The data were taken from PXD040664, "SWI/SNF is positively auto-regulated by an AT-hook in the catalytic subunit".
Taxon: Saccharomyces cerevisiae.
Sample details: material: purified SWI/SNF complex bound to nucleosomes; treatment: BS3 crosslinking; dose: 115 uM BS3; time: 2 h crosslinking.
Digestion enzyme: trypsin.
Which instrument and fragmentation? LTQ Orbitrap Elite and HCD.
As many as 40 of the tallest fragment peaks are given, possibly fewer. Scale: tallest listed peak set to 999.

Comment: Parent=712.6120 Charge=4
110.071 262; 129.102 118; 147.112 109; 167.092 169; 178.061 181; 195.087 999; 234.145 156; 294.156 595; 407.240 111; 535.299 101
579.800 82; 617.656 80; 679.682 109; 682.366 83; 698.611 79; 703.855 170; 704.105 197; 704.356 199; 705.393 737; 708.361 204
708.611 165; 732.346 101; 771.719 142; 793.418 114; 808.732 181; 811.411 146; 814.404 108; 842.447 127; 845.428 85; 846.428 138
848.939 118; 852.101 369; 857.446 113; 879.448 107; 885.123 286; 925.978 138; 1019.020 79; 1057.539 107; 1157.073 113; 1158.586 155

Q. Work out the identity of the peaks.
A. 147.112 (y1 +K), 234.145 (y2 +S), 705.393 (y6), 842.447 (y7 +H), 1057.539 (y9 +NT), 1158.586 (y10 +T), 579.800 (y10++), 793.418 (y14++), 857.446 (y15++ +Q), 925.978 (y16++ +H), 617.656 (y16+++), 1019.020 (y17++ +W), 679.682 (y17+++), 1157.073 (y19++ +FE), 771.719 (y19+++), 814.404 (y20+++ +Q), 852.101 (y21+++ +L), 885.123 (y22+++ +V), 195.087 (b2 +GH), 294.156 (b3 +V), 407.240 (b4 +L), 535.299 (b5 +Q), 682.366 (b6 +F), 811.411 (b7 +E), 732.346 (b12++), 845.428 (b14++ +LL), 129.102 (y1-H2O), 848.939 (y15-NH3++), 167.092 (a2), 708.361 (parent-NH3++++), 110.071 (imm(H)), 708.611 (parent-NH3++++ M+1)

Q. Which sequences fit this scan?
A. GHVLQFEWHQNSLLTNTHPNFLSK (near certain, 99%)